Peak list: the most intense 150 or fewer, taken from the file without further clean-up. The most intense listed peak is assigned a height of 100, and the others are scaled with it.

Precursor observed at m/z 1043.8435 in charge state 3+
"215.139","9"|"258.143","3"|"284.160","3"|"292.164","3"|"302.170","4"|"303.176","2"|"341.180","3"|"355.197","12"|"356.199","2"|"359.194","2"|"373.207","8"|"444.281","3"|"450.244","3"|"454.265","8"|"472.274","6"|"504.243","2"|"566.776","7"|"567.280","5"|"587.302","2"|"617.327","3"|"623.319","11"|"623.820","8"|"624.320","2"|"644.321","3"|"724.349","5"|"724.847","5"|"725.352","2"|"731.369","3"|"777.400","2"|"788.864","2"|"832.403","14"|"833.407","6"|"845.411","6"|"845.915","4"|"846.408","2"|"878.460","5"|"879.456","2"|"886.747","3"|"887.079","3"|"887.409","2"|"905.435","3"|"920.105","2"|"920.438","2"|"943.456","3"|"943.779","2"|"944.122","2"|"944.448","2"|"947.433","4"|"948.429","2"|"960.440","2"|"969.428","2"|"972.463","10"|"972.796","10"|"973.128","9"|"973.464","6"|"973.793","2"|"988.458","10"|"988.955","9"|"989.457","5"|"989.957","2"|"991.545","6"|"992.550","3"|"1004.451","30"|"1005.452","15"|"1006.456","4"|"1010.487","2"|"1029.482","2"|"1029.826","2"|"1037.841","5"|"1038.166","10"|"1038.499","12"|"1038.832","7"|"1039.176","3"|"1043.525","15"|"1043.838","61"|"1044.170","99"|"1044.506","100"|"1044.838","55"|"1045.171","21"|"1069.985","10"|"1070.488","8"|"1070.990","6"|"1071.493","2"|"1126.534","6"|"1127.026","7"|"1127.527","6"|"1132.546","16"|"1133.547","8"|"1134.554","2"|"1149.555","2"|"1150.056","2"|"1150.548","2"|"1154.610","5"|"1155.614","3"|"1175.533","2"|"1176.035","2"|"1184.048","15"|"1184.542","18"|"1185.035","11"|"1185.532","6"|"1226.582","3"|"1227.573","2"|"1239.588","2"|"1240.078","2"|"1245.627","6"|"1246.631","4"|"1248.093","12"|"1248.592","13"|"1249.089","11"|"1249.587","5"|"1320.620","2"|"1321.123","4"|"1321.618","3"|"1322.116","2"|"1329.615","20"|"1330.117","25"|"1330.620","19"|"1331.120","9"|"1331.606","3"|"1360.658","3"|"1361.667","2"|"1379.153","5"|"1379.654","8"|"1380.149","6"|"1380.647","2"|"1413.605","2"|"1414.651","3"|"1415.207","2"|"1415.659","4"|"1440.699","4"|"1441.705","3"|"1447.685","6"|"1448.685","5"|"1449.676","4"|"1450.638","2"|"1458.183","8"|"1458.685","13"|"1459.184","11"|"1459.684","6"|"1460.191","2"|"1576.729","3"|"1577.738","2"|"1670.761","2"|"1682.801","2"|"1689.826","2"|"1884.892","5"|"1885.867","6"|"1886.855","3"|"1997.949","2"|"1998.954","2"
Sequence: TISAVYKDLYGNDLESDIKGDTSGHFQR (confidence 0.99)
PTMs: none
Elemental formula: C136H209N37O48
Theoretical neutral mass: 3128.5051 Da
Intensity explained: 88%
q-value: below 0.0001
Protein match: Annexin (100113566, A0A7M7ITC4)
Residues: 131-158
Labelled peaks: 1044.506: precursor+++ 2nd isotope, 1044.170: precursor+++ isotope, 1043.838: precursor+++, 1044.838: precursor+++ 3rd isotope, 1004.451: y9, 1330.117: y23++ isotope, 1329.615: y23++, 1330.620: y23++ 2nd isotope, 1184.542: y21++ isotope, 1132.546: y10, 1184.048: y21++, 1005.452: y9 isotope, 832.403: y7, 1458.685: y26++ isotope, 1248.592: y22++ isotope, 355.197: b4-H2O, 1248.093: y22++, 1038.499: precursor-H2O+++ 2nd isotope, 1459.184: y26++ 2nd isotope, 1249.089: y22++ 2nd isotope, 623.319: y11++, 1185.035: y21++ 2nd isotope, 972.796: y26+++ isotope, 988.458: y18++, 1038.166: precursor-H2O+++ isotope, 1069.985: y19++, 972.463: y26+++, 1331.120: y23++ 3rd isotope, 973.128: y26+++ 2nd isotope, 215.139: b2, 988.955: y18++ isotope, 1070.488: y19++ isotope, 1458.183: y26++, 373.207: b4, 1133.547: y10 isotope, 1379.654: y24++ isotope, 454.265: b5-H2O, 623.820: y11++ isotope, 566.776: y10++, 1038.832: precursor-H2O+++ 3rd isotope, 1245.627: y11, 833.407: y7 isotope, 973.464: y26+++ 3rd isotope, 1126.534: y20++, 1380.149: y24++ 2nd isotope, 1447.685: y13, 845.411: y15++, 1070.990: y19++ 2nd isotope, 472.274: b5, 1185.532: y21++ 3rd isotope, 991.545: b9, 1459.684: y26++ 3rd isotope, 878.460: b8, 1884.892: b17, 1037.841: precursor-H2O+++, 724.349: y13++, 1154.610: b10, 1379.153: y24++, 1249.587: y22++ 3rd isotope, 989.457: y18++ 2nd isotope, 567.280: y10++ isotope, 724.847: y13++ isotope, 1448.685: y13 isotope, 845.915: y15++ isotope, 1440.699: b13, 1246.631: y11 isotope, 1449.676: y13 2nd isotope, 947.433: y8, 302.170: b3, 1006.456: y9 2nd isotope, 1321.123: y23-NH3++, 1321.618: y23-NH3++ isotope, 943.456: y25+++, 1441.705: b13 isotope, 617.327: b6-H2O, 450.244: y3, 644.321: y5, 284.160: b3-H2O, 444.281: a5, 258.143: internal SAV, 1155.614: b10 isotope, 292.164: internal YK, 992.550: b9 isotope, 1576.729: y14, 1360.658: y12, 1577.738: y14 isotope, 356.199: b4-H2O isotope, 1150.056: b21++ isotope, 624.320: y11++ 2nd isotope, 1149.555: b21++, 1134.554: y10 2nd isotope, 1239.588: y22-NH3++, 879.456: b8 isotope, 948.429: y8 isotope, 587.302: y4, 788.864: y14++, 1361.667: y12 isotope, 725.352: y13++ 2nd isotope, 1689.826: y15, 1150.548: b21++ 2nd isotope, 1682.801: b15, 1380.647: y24++ 3rd isotope, 1997.949: b18, 1998.954: b18 isotope, 1071.493: y19++ 3rd isotope, 1322.116: y23-NH3++ 2nd isotope, 989.957: y18++ 3rd isotope, 1320.620: y23-H2O++, 777.400: b14++

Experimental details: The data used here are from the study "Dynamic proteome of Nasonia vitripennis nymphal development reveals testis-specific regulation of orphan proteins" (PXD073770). Sample origin: Nasonia vitripennis. Cleaved with trypsin. Source instrument: Q Exactive HF.